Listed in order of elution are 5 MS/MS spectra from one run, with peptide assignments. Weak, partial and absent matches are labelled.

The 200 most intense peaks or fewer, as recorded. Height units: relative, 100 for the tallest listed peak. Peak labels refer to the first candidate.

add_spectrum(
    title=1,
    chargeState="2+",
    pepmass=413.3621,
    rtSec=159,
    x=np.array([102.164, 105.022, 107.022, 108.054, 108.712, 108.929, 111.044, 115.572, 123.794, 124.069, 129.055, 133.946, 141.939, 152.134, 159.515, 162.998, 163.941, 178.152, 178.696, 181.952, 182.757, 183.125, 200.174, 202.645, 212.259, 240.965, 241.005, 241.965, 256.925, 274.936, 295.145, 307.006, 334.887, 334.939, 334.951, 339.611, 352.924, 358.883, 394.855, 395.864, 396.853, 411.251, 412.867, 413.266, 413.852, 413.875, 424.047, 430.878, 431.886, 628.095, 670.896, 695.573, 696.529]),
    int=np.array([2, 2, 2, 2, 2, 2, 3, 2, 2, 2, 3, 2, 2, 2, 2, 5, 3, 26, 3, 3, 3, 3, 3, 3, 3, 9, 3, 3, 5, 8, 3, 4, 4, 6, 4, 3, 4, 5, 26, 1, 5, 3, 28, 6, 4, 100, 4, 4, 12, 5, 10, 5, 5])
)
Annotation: no ion series assigned
Possible sequences: unknown
Neutral mass: 824.710 Da

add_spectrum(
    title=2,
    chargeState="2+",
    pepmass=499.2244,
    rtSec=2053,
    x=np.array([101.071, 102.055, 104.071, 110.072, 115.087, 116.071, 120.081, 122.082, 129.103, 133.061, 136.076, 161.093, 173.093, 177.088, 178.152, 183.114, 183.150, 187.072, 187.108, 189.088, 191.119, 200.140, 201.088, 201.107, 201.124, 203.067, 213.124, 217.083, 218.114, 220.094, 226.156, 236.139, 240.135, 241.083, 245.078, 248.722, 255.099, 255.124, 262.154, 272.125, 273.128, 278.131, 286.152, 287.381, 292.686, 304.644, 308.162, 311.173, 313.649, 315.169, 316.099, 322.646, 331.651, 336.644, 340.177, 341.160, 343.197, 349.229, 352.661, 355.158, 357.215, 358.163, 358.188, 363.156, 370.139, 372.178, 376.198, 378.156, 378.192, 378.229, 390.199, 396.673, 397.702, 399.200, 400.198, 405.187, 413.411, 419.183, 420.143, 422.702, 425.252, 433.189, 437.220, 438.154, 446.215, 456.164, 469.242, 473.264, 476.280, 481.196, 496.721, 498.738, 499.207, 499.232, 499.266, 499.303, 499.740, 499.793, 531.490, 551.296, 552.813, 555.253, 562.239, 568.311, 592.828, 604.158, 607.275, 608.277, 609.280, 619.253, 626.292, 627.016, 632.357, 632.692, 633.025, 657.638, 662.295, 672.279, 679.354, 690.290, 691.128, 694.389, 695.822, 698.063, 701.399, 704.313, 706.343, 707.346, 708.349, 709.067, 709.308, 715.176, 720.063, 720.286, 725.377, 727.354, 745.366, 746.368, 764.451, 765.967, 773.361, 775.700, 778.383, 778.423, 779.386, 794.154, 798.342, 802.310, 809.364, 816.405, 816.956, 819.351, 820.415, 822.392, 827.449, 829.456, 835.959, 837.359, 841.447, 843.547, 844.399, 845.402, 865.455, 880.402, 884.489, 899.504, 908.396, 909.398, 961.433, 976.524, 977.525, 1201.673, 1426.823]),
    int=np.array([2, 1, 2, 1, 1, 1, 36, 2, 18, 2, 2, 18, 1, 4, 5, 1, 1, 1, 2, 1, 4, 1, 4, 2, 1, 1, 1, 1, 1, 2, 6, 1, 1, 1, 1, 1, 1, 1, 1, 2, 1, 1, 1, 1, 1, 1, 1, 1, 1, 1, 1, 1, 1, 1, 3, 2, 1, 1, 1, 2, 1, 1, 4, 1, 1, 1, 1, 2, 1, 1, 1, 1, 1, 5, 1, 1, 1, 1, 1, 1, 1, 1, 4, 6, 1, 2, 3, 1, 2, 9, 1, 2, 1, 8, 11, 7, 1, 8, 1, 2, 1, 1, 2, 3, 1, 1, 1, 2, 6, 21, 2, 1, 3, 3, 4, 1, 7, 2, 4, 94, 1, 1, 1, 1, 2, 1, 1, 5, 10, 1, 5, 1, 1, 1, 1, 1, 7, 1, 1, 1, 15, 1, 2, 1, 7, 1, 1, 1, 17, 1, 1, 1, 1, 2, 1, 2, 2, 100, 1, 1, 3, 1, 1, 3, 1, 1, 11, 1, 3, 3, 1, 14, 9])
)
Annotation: 161.093 (y2); 308.162 (y3); 286.152 (b2); 433.189 (b3); 619.253 (b5); 690.290 (b6); 837.359 (b7); 419.183 (b7++); 908.396 (b8); 555.253 (b5-CH4SO); 626.292 (b6-CH4SO); 672.279 (b6-H2O); 336.644 (b6-H2O++); 773.361 (b7-CH4SO); 819.351 (b7-H2O); 844.399 (b8-CH4SO); 662.295 (a6); 809.364 (a7); 880.402 (a8); 173.093 (EA-CO internal); 187.072 (GE internal); 201.088 (EA internal); 102.055 (imm(E)); 120.081 (imm(F)); 845.402 (b8-CH4SO isotope); 909.398 (b8 isotope)
Possible sequences:
1. REM(ox)GEAFAA [80%]
2. anything else [20%]
Neutral mass: 996.434 Da

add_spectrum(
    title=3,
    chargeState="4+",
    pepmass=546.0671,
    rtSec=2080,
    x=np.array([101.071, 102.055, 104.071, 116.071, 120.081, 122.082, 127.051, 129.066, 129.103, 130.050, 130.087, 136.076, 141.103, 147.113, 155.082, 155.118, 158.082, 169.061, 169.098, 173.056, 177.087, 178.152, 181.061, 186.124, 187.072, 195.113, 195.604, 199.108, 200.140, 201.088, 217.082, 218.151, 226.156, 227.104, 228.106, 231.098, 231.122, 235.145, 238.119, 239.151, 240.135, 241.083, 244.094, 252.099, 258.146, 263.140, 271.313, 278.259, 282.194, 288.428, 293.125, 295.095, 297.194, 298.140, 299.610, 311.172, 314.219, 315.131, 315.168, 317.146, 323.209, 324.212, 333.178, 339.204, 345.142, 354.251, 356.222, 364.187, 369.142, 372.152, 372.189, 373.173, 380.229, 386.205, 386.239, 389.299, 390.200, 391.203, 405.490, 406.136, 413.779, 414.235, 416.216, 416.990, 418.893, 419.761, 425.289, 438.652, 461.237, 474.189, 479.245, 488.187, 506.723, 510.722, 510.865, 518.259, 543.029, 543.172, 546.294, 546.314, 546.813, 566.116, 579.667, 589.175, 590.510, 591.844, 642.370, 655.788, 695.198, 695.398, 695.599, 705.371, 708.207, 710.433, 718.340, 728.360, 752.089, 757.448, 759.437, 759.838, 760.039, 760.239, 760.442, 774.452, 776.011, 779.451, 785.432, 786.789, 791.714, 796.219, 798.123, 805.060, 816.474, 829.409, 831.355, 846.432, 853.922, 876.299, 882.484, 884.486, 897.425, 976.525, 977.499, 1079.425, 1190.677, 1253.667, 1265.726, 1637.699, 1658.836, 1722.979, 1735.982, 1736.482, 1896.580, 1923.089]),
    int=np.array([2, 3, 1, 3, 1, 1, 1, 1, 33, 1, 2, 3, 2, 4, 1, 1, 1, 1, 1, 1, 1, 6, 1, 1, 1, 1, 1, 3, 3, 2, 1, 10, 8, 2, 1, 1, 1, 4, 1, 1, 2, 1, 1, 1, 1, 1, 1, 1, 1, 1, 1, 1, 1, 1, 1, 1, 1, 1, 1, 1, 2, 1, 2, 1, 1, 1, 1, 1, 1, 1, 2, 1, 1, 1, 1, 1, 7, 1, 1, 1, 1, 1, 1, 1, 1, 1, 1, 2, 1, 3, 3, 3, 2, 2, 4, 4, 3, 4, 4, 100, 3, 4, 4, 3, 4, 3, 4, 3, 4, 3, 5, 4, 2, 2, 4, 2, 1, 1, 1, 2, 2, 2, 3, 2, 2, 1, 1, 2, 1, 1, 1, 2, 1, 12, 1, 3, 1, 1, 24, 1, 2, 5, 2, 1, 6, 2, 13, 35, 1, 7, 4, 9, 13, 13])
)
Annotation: no ion series assigned
Possible sequences: unassigned
Neutral mass: 2180.239 Da

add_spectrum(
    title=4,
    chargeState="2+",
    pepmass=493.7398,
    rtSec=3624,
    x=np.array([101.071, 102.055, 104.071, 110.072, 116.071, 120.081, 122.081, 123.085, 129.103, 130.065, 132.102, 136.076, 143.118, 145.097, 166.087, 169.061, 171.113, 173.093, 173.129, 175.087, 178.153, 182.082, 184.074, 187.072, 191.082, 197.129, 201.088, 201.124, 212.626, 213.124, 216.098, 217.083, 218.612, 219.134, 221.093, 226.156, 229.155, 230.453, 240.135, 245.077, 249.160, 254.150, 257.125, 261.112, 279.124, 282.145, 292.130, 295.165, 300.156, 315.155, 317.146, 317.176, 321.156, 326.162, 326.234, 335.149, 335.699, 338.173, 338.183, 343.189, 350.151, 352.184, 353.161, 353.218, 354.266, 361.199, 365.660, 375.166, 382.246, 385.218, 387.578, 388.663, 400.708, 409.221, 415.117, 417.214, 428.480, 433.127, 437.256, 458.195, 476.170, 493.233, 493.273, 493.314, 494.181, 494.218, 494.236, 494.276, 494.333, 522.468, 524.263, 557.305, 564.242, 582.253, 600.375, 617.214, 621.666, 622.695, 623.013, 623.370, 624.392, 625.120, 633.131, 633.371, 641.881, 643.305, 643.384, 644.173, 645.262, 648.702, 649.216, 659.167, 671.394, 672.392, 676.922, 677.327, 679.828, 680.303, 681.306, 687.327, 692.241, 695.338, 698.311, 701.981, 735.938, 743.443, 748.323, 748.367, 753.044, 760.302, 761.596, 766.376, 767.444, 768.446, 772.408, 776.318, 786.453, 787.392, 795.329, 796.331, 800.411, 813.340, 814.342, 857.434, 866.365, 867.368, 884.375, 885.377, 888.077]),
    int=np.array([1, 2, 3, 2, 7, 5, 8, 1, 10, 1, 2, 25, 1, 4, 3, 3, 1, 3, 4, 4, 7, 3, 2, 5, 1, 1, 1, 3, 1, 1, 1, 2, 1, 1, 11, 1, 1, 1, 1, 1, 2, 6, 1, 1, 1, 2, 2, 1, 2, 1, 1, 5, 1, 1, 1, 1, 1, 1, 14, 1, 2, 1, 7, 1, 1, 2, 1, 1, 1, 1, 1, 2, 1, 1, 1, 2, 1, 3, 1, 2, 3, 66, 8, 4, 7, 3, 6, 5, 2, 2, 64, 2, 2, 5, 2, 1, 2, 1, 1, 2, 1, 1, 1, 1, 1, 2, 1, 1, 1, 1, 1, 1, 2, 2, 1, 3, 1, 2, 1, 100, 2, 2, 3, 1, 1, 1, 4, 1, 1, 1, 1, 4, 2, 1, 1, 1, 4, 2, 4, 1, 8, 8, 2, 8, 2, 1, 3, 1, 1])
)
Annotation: 182.082 (y1); 338.183 (y2); 524.263 (y3); 687.327 (y4); 800.411 (y5); 400.708 (y5++); 857.434 (y6); 187.072 (b2); 300.156 (b3); 321.156 (y2-NH3); 169.061 (b2-H2O); 282.145 (b3-H2O); 787.392 (b6-H2O); 102.055 (a1); 143.118 (GI-CO internal); 171.113 (GI internal); 343.189 (WR internal); 350.151 (YW internal); 136.076 (imm(Y))
Possible sequences:
1. EGIYWRY [90%]
Chemical formula: C48H63N11O12 | Cleavages seen: 6 of 6 | Neutral mass: 985.465 Da

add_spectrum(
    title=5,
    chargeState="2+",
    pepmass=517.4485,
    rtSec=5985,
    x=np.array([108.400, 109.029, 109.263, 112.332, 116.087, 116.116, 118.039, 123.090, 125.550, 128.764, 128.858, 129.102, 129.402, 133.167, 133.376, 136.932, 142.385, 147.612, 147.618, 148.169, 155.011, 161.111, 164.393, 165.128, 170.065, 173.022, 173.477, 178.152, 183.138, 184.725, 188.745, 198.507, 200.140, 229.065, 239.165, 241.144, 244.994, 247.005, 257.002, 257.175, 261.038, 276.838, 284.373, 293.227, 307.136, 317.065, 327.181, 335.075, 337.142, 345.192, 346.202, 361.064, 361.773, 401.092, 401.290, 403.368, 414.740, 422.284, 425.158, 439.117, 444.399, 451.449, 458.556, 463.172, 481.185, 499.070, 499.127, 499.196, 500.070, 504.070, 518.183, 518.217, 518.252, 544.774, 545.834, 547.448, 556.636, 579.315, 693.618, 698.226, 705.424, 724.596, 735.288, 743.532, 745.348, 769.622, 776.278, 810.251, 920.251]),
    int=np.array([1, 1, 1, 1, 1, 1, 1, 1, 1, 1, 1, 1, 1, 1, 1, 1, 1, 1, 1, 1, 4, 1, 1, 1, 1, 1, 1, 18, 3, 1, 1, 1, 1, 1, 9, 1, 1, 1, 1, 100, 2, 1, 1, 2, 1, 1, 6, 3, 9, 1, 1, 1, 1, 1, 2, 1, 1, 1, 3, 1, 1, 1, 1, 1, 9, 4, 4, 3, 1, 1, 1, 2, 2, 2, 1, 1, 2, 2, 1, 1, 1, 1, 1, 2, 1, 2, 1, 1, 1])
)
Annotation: no ion series assigned
Possible sequences: none found
Neutral mass: 1032.882 Da

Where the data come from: The sample analysed here came from Homo sapiens. Immunopeptidomics of HLA class I peptides from HCT116 colon cancer cells treated with the PRMT5 inhibitor T1-44 or DMSO vehicle. The aim is to find retained-intron-derived peptides presented on MHC class I after PRMT5 inhibition. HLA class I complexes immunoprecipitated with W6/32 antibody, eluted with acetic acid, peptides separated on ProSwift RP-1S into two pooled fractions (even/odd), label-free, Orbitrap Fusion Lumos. Conditions of this sample: strain: HCT116; material: colon cancer cells. The peptides went into the measurement without being digested by a protease. Tandem mass spectra were obtained on Orbitrap Fusion Lumos.